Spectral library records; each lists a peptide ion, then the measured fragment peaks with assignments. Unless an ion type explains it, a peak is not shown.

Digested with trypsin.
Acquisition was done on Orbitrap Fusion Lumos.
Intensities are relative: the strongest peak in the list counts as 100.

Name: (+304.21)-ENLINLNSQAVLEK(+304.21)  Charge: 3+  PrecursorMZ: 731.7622
200.139   6 int NL-CO
202.082   8 int NS
216.098   10 int SQ
228.134   24 int NL
243.133   4 int LE
287.135   7 int SQA
297.154   4 int LNS-H2O
305.215   13 intact tag
312.131   5 int NSQ-H2O
315.166   4 int LNS
330.141   7 int NSQ
342.175   10 int NLN
401.177   4 int NSQA
429.208   6 int NLNS
434.257   10 b1
451.319   82 y1
548.299   31 b2
562.351   11 y2-H2O
580.362   83 y2
633.389   15 a3
661.383   95 b3
693.446   88 y3
774.467   100 b4
792.514   48 y4
863.550   26 y5
888.509   82 b5
1001.593   41 b6
1078.633   5 y7
1115.636   22 b7
1202.669   5 b8
Assignment confidence: 99%

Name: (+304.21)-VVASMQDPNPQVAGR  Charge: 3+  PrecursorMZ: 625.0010
184.108   6 int PN-CO
212.103   17 int PN
226.118   10 int PQ
232.140   5 y2
244.092   9 int QD
303.177   16 y3
305.213   4 intact tag
314.182   18 y6 2+
325.187   7 int PQV
375.134   5 int MQD
376.287   11 a1
402.245   15 y4
404.283   33 b1
419.730   7 y8 2+
437.213   2 int PNPQ
475.356   3 a2
503.351   34 b2
513.276   2 y5-NH3
530.303   8 y5
574.388   40 b3
610.329   6 y6-NH3
627.356   79 y6
633.425   4 a4
643.409   31 b4-H2O
661.420   59 b4
724.370   4 y7-NH3
741.398   11 y7
764.463   4 a5
774.449   9 b5-H2O
792.461   12 b5
821.421   5 y8-NH3
838.451   100 y8
920.517   6 b6
936.457   1 y9-NH3
953.477   13 y9
1017.536   1 b7-H2O
1018.519   2 b7-NH3
1035.544   22 b7
1064.511   2 y10-NH3
1081.535   6 y10
1246.637   2 b9
Assignment confidence: 99%

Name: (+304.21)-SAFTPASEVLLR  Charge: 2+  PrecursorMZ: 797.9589
175.118   42 y1
271.176   10 y2-NH3
288.202   8 y2
305.214   13 intact tag
364.251   8 a1
384.260   8 y3-NH3
385.170   12 int PASE
392.245   41 b1
401.285   7 y3
435.287   5 a2
463.282   31 b2
484.237   12 int PASEV
500.354   50 y4
582.356   10 a3
597.323   10 int PASEVL
610.349   42 b3
629.394   5 y5
683.403   10 a4
693.387   12 b4-H2O
711.397   100 b4
716.425   11 y6
788.952   33 prec-H2O 2+
867.488   9 y8-NH3
879.484   14 b6
884.516   78 y8
948.507   5 b7-H2O
966.520   8 b7
985.564   26 y9
1077.550   6 b8-H2O
1095.561   31 b8
1132.633   36 y10
1194.630   19 b9
1203.668   46 y11
1307.715   17 b10
Assignment confidence: 99%

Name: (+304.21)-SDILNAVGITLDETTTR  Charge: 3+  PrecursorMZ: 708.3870
158.093   3 y1-NH3
175.119   3 y1
186.087   3 int NA
187.144   4 int IT-CO
215.139   2 int IT
228.134   14 int LN
254.150   2 int GIT-H2O
259.140   2 y2-NH3
272.161   5 int GIT
285.157   2 int NAV
360.188   2 y3-NH3
377.213   4 y3
461.237   2 y4-NH3
478.262   10 y4
507.274   35 b2
589.290   2 y5-H2O
592.363   3 a3
607.304   19 y5
620.358   100 b3
705.445   4 a4
722.331   26 y6
733.441   57 b4
835.416   22 y7
847.483   24 b5
890.526   3 a6
918.524   34 b6
936.462   49 y8
1017.593   7 b7
1049.543   11 y9
1074.609   10 b8
1088.561   5 y10-H2O
1106.567   79 y10
1205.641   9 y11
1276.674   3 y12
Assignment confidence: 99%

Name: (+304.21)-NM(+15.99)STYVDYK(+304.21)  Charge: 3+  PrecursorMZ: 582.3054
136.076   100 imm Y
215.102   3 int VD
237.123   5 int TY-CO
265.118   3 int TY
305.214   8 intact tag
307.695   5 y2 2+
378.166   6 int YVD
419.258   34 b1
451.320   90 y1
496.271   3 y5 2+
566.294   14 b2
614.383   62 y2
635.313   9 b3-H2O
653.324   11 b3
729.409   71 y3
736.361   29 b4-H2O
754.373   35 b4
810.464   2 y4-H2O
828.478   17 y4
889.440   5 a5
899.425   3 b5-H2O
917.437   13 b5
991.539   3 y5
1131.536   3 b7
Assignment confidence: 99%

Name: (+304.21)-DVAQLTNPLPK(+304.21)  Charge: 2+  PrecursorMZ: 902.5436
305.214   5 intact tag
420.241   16 b1
451.320   6 y1
491.316   3 a2
519.310   12 b2
530.361   1 y2-H2O
548.372   100 y2
562.351   2 a3
590.347   18 b3
661.456   4 y3
690.413   3 a4
718.404   25 b4
758.509   27 y4
803.497   4 a5
831.488   19 b5
855.524   1 y5-NH3
872.551   6 y5
893.535   2 prec-H2O 2+
894.030   7 prec-NH3 2+
914.527   5 b6-H2O
932.537   13 b6
973.600   5 y6
1018.583   5 a7
1028.567   6 b7-H2O
1046.579   27 b7
1086.682   2 y7
1143.626   6 b8
1214.743   3 y8
1228.720   4 a9
1239.690   3 b9-NH3
1256.717   13 b9
1285.781   3 y9
1384.848   3 y10
Assignment confidence: 99%